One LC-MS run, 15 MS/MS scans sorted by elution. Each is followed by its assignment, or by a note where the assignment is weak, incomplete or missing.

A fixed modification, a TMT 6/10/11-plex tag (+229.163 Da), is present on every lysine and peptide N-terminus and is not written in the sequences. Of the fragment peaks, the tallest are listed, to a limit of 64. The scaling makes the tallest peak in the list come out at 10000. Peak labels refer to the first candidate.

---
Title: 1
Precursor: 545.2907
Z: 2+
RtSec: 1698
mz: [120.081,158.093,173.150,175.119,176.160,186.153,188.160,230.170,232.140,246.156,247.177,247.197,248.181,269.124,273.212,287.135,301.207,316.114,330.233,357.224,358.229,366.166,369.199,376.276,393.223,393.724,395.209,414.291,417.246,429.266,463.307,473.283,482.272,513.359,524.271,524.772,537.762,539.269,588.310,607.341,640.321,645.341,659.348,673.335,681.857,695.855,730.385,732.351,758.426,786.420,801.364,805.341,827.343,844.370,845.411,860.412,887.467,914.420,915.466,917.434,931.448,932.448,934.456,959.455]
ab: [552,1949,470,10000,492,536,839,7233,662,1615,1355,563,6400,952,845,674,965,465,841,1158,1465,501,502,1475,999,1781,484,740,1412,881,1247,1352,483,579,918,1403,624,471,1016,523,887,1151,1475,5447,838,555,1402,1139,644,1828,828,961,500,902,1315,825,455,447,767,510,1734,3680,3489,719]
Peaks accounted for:
m/z 175.119: y1
m/z 417.246: y3
m/z 732.351: y6
m/z 358.229: b1
m/z 429.266: b2
m/z 673.335: b4
m/z 786.420: b5
m/z 915.466: b6
m/z 158.093: y1-NH3
m/z 287.135: y2-NH3
m/z 330.233: a1
m/z 645.341: a4
m/z 758.426: a5
m/z 887.467: a6
m/z 316.114: int ADE
m/z 230.170: whole tag
Proposed peptides:
1. QADEIER, probability 35%

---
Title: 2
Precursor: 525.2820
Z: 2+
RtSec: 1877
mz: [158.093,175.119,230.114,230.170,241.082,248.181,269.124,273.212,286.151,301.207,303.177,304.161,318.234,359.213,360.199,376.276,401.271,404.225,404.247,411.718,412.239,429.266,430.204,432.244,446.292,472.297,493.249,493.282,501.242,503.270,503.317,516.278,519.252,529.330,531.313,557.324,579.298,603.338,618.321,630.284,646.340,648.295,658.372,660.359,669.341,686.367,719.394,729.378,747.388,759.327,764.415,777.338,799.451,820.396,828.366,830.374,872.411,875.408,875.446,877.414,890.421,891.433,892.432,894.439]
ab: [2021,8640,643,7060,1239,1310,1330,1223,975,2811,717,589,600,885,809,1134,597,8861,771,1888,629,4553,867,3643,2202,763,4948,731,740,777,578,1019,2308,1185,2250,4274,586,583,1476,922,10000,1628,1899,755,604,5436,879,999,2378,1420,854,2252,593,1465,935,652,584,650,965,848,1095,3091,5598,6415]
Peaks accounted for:
m/z 175.119: y1
m/z 303.177: y2
m/z 359.213: b1
m/z 472.297: b2
m/z 603.338: b3
m/z 660.359: b4
m/z 747.388: b5
m/z 875.446: b6
m/z 158.093: y1-NH3
m/z 286.151: y2-NH3
m/z 430.204: y4-NH3
m/z 729.378: b5-H2O
m/z 719.394: a5
m/z 516.278: prec-H2O++
m/z 230.170: whole tag
Proposed peptides:
1. ELMGSQR, probability 85%
Mass error: -4.2 ppm | Share of listed intensity explained: 23% | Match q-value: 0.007

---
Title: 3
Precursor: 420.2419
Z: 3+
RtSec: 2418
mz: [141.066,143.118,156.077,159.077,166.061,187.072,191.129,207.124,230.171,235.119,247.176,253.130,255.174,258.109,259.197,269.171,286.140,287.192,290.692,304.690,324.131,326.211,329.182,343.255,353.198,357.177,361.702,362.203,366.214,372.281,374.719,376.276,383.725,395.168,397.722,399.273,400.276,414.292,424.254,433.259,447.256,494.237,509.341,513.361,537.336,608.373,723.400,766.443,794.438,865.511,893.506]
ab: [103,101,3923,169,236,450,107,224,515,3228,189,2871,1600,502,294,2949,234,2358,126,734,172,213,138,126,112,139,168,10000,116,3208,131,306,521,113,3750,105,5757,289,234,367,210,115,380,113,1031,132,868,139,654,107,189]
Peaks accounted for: none made
Proposed peptides: unidentified

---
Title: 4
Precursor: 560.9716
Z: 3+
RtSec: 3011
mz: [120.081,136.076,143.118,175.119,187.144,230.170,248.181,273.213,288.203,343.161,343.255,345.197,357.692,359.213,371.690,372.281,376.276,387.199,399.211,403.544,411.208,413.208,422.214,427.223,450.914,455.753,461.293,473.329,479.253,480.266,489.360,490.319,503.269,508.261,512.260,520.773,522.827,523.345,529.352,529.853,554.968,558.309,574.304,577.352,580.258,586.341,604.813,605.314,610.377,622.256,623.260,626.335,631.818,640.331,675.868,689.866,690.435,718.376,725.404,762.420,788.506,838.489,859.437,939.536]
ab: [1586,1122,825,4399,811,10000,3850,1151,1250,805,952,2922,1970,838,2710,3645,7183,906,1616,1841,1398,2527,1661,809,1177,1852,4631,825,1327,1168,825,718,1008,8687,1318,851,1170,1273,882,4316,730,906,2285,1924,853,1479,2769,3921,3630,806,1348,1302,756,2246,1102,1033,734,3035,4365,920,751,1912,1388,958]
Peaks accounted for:
m/z 376.276: y1
m/z 523.345: y2
m/z 610.377: y3
m/z 725.404: y4
m/z 838.489: y5
m/z 939.536: y6
m/z 345.197: b1
m/z 508.261: b2
m/z 605.314: b3
m/z 371.690: b4++
m/z 422.214: b5++
m/z 413.208: b5-H2O++
m/z 480.266: a2
m/z 554.968: prec-H2O+++
m/z 120.081: imm(F)
m/z 136.076: imm(Y)
m/z 230.170: whole tag
Proposed peptides:
1. DYPHTIDSFK, probability 99%
Mass error: +0.3 ppm | Share of listed intensity explained: 43% | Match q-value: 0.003

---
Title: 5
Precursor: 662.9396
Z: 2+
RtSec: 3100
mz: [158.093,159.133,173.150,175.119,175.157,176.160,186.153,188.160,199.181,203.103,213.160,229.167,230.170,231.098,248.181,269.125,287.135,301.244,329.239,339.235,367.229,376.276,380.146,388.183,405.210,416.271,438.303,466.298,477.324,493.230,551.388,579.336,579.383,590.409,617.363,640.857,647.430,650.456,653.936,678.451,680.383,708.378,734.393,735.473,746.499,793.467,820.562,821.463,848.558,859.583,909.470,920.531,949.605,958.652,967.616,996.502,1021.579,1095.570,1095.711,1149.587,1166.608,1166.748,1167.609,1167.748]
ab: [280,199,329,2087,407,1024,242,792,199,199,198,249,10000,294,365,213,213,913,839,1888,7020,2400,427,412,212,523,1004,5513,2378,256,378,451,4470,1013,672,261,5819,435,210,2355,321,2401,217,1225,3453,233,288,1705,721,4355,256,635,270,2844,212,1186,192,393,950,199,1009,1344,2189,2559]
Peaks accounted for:
m/z 376.276: y1
m/z 477.324: y2
m/z 590.409: y3
m/z 647.430: y4
m/z 746.499: y5
m/z 859.583: y6
m/z 958.652: y7
m/z 367.229: b1
m/z 466.298: b2
m/z 579.383: b3
m/z 678.451: b4
m/z 735.473: b5
m/z 848.558: b6
m/z 949.605: b7
m/z 339.235: a1
m/z 438.303: a2
m/z 551.388: a3
m/z 650.456: a4
m/z 820.562: a6
m/z 653.936: prec-H2O++
m/z 213.160: int VL
m/z 230.170: whole tag
Proposed peptides:
1. HVLVGLTK, probability 99%
Mass error: +0.2 ppm | Share of listed intensity explained: 67% | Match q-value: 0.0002

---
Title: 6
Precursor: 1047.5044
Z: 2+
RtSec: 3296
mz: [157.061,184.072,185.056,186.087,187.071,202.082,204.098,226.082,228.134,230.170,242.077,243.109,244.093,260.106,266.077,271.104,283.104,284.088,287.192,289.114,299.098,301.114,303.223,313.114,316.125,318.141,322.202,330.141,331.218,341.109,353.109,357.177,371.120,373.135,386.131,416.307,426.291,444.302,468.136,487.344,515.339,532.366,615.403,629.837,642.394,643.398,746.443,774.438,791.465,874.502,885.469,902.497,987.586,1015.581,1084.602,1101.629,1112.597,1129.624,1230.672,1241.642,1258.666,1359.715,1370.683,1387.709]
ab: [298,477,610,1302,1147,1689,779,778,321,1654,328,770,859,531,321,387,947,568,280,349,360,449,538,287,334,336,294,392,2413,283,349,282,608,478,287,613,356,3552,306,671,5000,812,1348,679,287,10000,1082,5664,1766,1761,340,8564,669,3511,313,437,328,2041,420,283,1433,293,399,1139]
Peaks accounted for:
m/z 204.098: y2
m/z 318.141: y3
m/z 331.218: b1
m/z 444.302: b2
m/z 515.339: b3
m/z 643.398: b4
m/z 774.438: b5
m/z 902.497: b6
m/z 1015.581: b7
m/z 1129.624: b8
m/z 1258.666: b9
m/z 1387.709: b10
m/z 186.087: y2-H2O
m/z 187.071: y2-NH3
m/z 301.114: y3-NH3
m/z 426.291: b2-H2O
m/z 885.469: b6-NH3
m/z 1112.597: b8-NH3
m/z 1241.642: b9-NH3
m/z 1370.683: b10-NH3
m/z 303.223: a1
m/z 416.307: a2
m/z 487.344: a3
m/z 615.403: a4
m/z 746.443: a5
m/z 874.502: a6
m/z 987.586: a7
m/z 1101.629: a8
m/z 1230.672: a9
m/z 1359.715: a10
m/z 184.072: int SN-H2O
m/z 202.082: int SN
m/z 226.082: int NE-H2O
m/z 228.134: int LN
m/z 243.109: int NQ
m/z 244.093: int NE
m/z 260.106: int QM
m/z 271.104: int SNS-H2O
m/z 289.114: int SNS
m/z 316.125: int NSN
m/z 330.141: int SNQ
m/z 357.177: int LNE
m/z 373.135: int NEE
m/z 230.170: whole tag
Proposed peptides:
1. TLAQMQLNEETSNSNQG, probability 99%
Mass error: +2.1 ppm | Share of listed intensity explained: 87% | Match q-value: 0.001

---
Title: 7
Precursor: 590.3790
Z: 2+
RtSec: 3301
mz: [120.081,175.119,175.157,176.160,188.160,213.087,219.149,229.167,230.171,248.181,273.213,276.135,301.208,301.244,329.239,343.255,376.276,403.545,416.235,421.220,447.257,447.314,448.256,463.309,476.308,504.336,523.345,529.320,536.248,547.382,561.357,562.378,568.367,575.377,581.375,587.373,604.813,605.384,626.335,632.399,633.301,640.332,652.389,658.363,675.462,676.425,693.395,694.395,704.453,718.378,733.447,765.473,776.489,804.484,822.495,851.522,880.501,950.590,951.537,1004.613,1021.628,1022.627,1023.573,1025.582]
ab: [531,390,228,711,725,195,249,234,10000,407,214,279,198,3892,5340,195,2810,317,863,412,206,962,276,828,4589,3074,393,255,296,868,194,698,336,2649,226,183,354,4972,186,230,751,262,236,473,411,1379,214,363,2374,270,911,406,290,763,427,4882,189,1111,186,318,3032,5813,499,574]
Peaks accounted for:
m/z 376.276: y1
m/z 447.314: y2
m/z 504.336: y3
m/z 605.384: y4
m/z 704.453: y5
m/z 851.522: y6
m/z 329.239: b1
m/z 476.308: b2
m/z 575.377: b3
m/z 676.425: b4
m/z 733.447: b5
m/z 804.484: b6
m/z 587.373: y4-H2O
m/z 301.244: a1
m/z 547.382: a3
m/z 776.489: a6
m/z 581.375: prec-H2O++
m/z 120.081: imm(F)
m/z 230.171: whole tag
Proposed peptides:
1. VFVTGAK, probability 95%
Mass error: +0.5 ppm | Share of listed intensity explained: 67% | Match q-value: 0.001

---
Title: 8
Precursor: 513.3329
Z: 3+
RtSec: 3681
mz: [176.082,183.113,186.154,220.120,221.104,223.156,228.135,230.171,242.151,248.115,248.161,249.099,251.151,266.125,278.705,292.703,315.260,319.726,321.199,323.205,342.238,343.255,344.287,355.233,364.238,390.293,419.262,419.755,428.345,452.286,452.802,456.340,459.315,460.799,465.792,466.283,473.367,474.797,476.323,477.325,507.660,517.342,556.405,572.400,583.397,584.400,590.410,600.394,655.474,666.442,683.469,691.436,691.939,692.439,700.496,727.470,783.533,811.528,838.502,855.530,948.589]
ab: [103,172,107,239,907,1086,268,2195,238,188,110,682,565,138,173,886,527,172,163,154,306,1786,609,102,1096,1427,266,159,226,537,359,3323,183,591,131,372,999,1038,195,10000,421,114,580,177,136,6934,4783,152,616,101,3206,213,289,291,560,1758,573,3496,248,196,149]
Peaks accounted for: none made
Proposed peptides: unassigned

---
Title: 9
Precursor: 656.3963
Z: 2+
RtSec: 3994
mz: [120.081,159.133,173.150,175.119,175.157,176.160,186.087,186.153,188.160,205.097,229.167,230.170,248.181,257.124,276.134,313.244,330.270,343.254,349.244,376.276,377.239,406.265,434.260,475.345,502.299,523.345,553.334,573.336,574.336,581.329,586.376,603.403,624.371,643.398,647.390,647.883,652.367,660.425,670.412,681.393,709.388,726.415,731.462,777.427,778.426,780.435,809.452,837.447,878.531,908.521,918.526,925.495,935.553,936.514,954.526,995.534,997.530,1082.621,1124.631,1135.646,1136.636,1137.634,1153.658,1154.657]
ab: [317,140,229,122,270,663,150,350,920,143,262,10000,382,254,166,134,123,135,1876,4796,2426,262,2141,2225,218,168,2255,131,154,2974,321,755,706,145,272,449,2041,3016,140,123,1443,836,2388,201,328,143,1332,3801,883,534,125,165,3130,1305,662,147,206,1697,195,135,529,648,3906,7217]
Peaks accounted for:
m/z 376.276: y1
m/z 603.403: y4
m/z 660.425: y5
m/z 935.553: y7
m/z 377.239: b1
m/z 652.367: b3
m/z 709.388: b4
m/z 936.514: b7
m/z 586.376: y4-NH3
m/z 643.398: y5-NH3
m/z 918.526: y7-NH3
m/z 349.244: a1
m/z 624.371: a3
m/z 681.393: a4
m/z 908.521: a7
m/z 647.390: prec-H2O++
m/z 647.883: prec-NH3++
m/z 120.081: imm(F)
m/z 230.170: whole tag
Proposed peptides:
1. FQFGVAGK, probability 35%

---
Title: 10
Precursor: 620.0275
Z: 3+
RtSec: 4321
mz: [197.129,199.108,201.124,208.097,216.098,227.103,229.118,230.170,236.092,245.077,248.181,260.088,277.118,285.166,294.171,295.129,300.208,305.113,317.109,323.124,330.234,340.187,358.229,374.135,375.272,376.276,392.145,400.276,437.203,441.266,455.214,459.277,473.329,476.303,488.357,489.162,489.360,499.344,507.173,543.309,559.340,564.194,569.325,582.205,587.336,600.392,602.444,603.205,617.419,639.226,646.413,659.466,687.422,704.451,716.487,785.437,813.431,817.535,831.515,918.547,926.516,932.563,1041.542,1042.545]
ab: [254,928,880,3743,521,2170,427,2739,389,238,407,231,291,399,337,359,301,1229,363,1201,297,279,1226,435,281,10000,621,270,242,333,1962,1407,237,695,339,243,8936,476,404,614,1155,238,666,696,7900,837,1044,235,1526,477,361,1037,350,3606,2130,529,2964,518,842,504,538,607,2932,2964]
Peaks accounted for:
m/z 376.276: y1
m/z 489.360: y2
m/z 617.419: y3
m/z 704.451: y4
m/z 817.535: y5
m/z 932.563: y6
m/z 358.229: b1
m/z 459.277: b2
m/z 587.336: b3
m/z 813.431: b5
m/z 926.516: b6
m/z 1041.542: b7
m/z 600.392: y3-NH3
m/z 687.422: y4-NH3
m/z 441.266: b2-H2O
m/z 569.325: b3-H2O
m/z 330.234: a1
m/z 559.340: a3
m/z 785.437: a5
m/z 199.108: int PE-CO
m/z 201.124: int IS
m/z 216.098: int SQ
m/z 227.103: int PE
m/z 229.118: int ID
m/z 340.187: int PEI
m/z 455.214: int PEID
m/z 230.170: whole tag
m/z 1042.545: b7 13C
Proposed peptides:
1. QTQPEIDISQLK, probability 99%
Mass error: -0.4 ppm | Share of listed intensity explained: 73% | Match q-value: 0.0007

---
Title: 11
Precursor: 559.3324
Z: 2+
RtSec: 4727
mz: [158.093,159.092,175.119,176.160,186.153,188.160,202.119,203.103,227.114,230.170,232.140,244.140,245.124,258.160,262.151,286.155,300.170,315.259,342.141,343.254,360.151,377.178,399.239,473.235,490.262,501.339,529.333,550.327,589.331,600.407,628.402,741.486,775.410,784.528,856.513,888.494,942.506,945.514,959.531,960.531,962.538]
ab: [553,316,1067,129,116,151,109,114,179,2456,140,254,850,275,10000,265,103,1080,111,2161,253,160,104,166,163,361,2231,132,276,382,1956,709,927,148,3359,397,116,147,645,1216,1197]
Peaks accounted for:
m/z 175.119: y1
m/z 262.151: y2
m/z 377.178: y3
m/z 490.262: y4
m/z 589.331: y5
m/z 775.410: y6
m/z 343.254: b1
m/z 529.333: b2
m/z 628.402: b3
m/z 741.486: b4
m/z 856.513: b5
m/z 158.093: y1-NH3
m/z 244.140: y2-H2O
m/z 245.124: y2-NH3
m/z 360.151: y3-NH3
m/z 473.235: y4-NH3
m/z 315.259: a1
m/z 501.339: a2
m/z 600.407: a3
m/z 550.327: prec-H2O++
m/z 258.160: int WV-CO
m/z 286.155: int WV
m/z 399.239: int WVL
m/z 159.092: imm(W)
m/z 230.170: whole tag
Proposed peptides:
1. LWVLDSR, probability 95%
Mass error: +0.7 ppm | Share of listed intensity explained: 86% | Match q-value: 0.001

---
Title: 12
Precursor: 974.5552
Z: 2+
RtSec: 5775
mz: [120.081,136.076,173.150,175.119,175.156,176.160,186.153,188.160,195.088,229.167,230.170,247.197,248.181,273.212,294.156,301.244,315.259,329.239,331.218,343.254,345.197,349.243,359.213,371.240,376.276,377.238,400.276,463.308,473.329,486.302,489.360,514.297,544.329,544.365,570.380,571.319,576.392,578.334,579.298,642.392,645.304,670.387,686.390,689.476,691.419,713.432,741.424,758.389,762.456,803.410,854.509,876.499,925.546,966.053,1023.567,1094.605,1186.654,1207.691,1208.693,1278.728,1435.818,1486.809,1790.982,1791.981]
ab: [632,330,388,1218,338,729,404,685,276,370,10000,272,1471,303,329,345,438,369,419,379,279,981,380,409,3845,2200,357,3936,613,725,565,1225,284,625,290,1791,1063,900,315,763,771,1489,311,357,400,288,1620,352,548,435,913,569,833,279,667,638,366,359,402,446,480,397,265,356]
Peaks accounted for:
m/z 376.276: y1
m/z 463.308: y2
m/z 578.334: y3
m/z 691.419: y4
m/z 762.456: y5
m/z 876.499: y6
m/z 1023.567: y7
m/z 1094.605: y8
m/z 1207.691: y9
m/z 1278.728: y10
m/z 377.238: b1
m/z 514.297: b2
m/z 571.319: b3
m/z 670.387: b4
m/z 741.424: b5
m/z 854.509: b6
m/z 925.546: b7
m/z 1186.654: b9
m/z 349.243: a1
m/z 486.302: a2
m/z 642.392: a4
m/z 713.432: a5
m/z 195.088: int HG
m/z 294.156: int HGV
m/z 120.081: imm(F)
m/z 230.170: whole tag
m/z 1208.693: y9 13C
Proposed peptides:
1. FHGVALAFNALDSK, probability 99%
Mass error: -1.3 ppm | Share of listed intensity explained: 68% | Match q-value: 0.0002

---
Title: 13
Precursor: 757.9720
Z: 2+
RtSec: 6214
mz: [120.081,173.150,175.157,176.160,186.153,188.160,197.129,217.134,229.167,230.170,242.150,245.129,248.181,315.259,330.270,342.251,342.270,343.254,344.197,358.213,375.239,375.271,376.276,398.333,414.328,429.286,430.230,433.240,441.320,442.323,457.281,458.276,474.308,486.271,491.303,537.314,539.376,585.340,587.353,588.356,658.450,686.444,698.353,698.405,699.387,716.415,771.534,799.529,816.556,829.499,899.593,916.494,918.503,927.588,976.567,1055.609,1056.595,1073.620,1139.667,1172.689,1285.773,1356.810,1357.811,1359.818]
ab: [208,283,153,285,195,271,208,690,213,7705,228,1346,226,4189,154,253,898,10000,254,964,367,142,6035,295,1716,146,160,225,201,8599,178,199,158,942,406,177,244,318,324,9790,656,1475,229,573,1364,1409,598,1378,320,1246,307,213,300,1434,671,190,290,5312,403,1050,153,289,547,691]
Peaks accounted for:
m/z 376.276: y1
m/z 491.303: y2
m/z 588.356: y3
m/z 716.415: y4
m/z 829.499: y5
m/z 976.567: y6
m/z 1073.620: y7
m/z 537.314: y7++
m/z 1172.689: y8
m/z 343.254: b1
m/z 442.323: b2
m/z 539.376: b3
m/z 686.444: b4
m/z 799.529: b5
m/z 927.588: b6
m/z 1139.667: b8
m/z 698.405: y4-H2O
m/z 699.387: y4-NH3
m/z 1055.609: y7-H2O
m/z 1056.595: y7-NH3
m/z 315.259: a1
m/z 414.328: a2
m/z 658.450: a4
m/z 771.534: a5
m/z 899.593: a6
m/z 197.129: int VP
m/z 217.134: int PF-CO
m/z 242.150: int LQ
m/z 245.129: int PF
m/z 344.197: int VPF
m/z 358.213: int PFL
m/z 457.281: int VPFL
m/z 486.271: int PFLQ
m/z 698.353: int PFLQPD
m/z 120.081: imm(F)
m/z 230.170: whole tag
Proposed peptides:
1. IVPFLQPDK, probability 99%
Mass error: +1.4 ppm | Share of listed intensity explained: 90% | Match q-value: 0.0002

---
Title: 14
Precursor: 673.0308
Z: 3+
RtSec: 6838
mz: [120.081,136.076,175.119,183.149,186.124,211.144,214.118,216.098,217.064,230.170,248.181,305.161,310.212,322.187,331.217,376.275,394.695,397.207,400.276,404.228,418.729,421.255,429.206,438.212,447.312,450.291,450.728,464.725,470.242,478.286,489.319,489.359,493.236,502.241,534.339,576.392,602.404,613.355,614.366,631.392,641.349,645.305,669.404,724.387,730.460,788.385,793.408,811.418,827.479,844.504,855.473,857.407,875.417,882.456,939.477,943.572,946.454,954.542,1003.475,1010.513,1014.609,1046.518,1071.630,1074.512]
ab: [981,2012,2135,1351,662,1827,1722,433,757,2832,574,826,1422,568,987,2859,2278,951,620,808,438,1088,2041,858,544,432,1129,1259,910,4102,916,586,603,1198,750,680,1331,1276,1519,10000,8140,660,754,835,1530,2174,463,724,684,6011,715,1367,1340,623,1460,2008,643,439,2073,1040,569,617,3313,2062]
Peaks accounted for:
m/z 175.119: y1
m/z 322.187: y2
m/z 421.255: y3
m/z 534.339: y4
m/z 631.392: y5
m/z 730.460: y6
m/z 844.504: y7
m/z 943.572: y8
m/z 1014.609: y9
m/z 1071.630: y10
m/z 331.217: b1
m/z 478.286: b2
m/z 641.349: b3
m/z 788.385: b4
m/z 875.417: b5
m/z 946.454: b6
m/z 1003.475: b7
m/z 1074.512: b8
m/z 305.161: y2-NH3
m/z 404.228: y3-NH3
m/z 614.366: y5-NH3
m/z 827.479: y7-NH3
m/z 724.387: b4-CH4SO
m/z 811.418: b5-CH4SO
m/z 857.407: b5-H2O
m/z 882.456: b6-CH4SO
m/z 939.477: b7-CH4SO
m/z 1010.513: b8-CH4SO
m/z 450.291: a2
m/z 613.355: a3
m/z 1046.518: a8
m/z 183.149: int PI-CO
m/z 186.124: int VN-CO
m/z 211.144: int PI
m/z 214.118: int VN
m/z 216.098: int SAG
m/z 310.212: int VPI
m/z 120.081: imm(F)
m/z 136.076: imm(Y)
m/z 230.170: whole tag
Proposed peptides:
1. TFYM(ox)SAGAVNVPIVFR, probability 99%
Mass error: +0.0 ppm | Share of listed intensity explained: 76% | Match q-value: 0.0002

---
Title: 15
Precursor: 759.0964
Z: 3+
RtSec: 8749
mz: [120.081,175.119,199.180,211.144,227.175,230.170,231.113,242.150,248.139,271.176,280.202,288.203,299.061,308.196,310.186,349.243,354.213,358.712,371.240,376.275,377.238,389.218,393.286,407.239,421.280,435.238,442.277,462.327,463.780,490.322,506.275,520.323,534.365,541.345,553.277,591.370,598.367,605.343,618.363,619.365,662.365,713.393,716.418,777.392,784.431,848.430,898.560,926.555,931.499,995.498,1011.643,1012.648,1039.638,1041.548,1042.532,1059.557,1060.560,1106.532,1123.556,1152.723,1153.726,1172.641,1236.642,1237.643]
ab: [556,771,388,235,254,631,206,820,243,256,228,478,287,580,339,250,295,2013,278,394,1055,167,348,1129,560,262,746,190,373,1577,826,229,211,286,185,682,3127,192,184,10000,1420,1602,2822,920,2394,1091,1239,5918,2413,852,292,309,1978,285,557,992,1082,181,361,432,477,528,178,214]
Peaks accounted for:
m/z 175.119: y1
m/z 288.203: y2
m/z 435.238: y3
m/z 506.275: y4
m/z 605.343: y5
m/z 662.365: y6
m/z 777.392: y7
m/z 848.430: y8
m/z 995.498: y9
m/z 1123.556: y10
m/z 1236.642: y11
m/z 377.238: b1
m/z 490.322: b2
m/z 619.365: b3
m/z 716.418: b4
m/z 926.555: b6
m/z 1039.638: b7
m/z 1152.723: b8
m/z 271.176: y2-NH3
m/z 371.240: y3-CH4SO
m/z 442.277: y4-CH4SO
m/z 541.345: y5-CH4SO
m/z 598.367: y6-CH4SO
m/z 713.393: y7-CH4SO
m/z 784.431: y8-CH4SO
m/z 931.499: y9-CH4SO
m/z 1059.557: y10-CH4SO
m/z 1106.532: y10-NH3
m/z 553.277: y10-H2O++
m/z 1172.641: y11-CH4SO
m/z 349.243: a1
m/z 462.327: a2
m/z 591.370: a3
m/z 898.560: a6
m/z 1011.643: a7
m/z 199.180: int LI-CO
m/z 211.144: int PL
m/z 227.175: int LI
m/z 242.150: int LQ
m/z 308.196: int PPL
m/z 389.218: int LQF
m/z 421.280: int PPLI
m/z 534.365: int PPLIL
m/z 120.081: imm(F)
m/z 230.170: whole tag
m/z 1012.648: a7 13C
m/z 1060.560: y10-CH4SO 13C
m/z 1153.726: b8 13C
m/z 1237.643: y11 13C
Proposed peptides:
1. FLEPPLILQFADGVAM(ox)LR, probability 99%
Mass error: +1.1 ppm | Share of listed intensity explained: 88% | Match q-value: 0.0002

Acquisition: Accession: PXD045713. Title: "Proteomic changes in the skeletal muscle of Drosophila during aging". The sample under study is from Drosophila melanogaster. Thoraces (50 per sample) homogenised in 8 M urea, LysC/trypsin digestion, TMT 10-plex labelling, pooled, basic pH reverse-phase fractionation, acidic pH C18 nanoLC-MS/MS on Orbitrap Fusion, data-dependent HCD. Sample conditions: run type: fraction series; strain: w1118; material: thorax (skeletal muscle), male; mixed conditions: age 1 week and 8 weeks; fraction: 15. Proteolysis was carried out with trypsin. Instrument: Orbitrap Fusion, HCD.